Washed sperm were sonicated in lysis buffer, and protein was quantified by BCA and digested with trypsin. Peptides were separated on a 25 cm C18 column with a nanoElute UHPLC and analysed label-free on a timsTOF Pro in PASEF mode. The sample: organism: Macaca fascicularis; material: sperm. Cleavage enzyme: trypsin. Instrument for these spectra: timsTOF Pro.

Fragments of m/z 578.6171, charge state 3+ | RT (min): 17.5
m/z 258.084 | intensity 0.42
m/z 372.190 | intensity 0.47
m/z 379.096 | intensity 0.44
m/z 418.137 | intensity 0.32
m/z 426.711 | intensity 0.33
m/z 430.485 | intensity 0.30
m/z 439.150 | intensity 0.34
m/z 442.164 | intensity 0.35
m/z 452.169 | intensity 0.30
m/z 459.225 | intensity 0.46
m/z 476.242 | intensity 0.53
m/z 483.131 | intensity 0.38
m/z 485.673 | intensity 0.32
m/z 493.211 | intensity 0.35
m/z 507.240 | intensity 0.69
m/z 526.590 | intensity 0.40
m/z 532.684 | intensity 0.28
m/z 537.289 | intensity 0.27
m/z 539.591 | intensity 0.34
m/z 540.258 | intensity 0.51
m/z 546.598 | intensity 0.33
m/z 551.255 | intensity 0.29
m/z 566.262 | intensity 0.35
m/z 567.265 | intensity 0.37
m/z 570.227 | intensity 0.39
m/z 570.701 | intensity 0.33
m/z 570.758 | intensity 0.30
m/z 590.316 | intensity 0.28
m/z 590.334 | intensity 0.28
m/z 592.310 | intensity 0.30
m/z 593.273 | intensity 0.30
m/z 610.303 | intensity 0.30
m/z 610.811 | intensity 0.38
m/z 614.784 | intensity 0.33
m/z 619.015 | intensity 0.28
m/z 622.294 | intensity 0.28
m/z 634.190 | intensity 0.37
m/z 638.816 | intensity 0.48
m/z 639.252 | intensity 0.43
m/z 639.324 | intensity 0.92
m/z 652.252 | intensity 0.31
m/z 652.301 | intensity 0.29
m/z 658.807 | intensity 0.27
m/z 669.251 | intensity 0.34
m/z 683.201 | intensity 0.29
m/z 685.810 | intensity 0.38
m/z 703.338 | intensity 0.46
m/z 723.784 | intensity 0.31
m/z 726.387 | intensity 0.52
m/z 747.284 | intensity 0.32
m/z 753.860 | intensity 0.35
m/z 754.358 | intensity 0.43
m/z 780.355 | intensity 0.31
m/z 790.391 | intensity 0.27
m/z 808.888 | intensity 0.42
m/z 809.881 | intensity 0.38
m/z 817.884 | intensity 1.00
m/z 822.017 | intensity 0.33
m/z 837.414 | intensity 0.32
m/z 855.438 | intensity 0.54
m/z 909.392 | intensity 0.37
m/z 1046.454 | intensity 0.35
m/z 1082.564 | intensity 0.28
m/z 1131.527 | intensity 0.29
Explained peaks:
476.242,y4
726.387,y6
1082.564,y9
610.303,y10++
638.816,y11++
703.338,y12++
753.860,y13++
526.590,y14+++
817.884,y15++
652.301,b7
372.190,y3-NH3
459.225,y4-NH3
837.414,y7-NH3
808.888,y15-H2O++
439.150,int. EGHD
754.358,y13++ M+1
Possible sequences:
- VGATEGHDLQHISNQK (confidence 0.99)
PTMs: none; Calculated monoisotopic mass: 1732.8493 Da; Error: -11.4 ppm; Bond coverage: 9 of 15; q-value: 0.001; Neutral mass: 1732.829 Da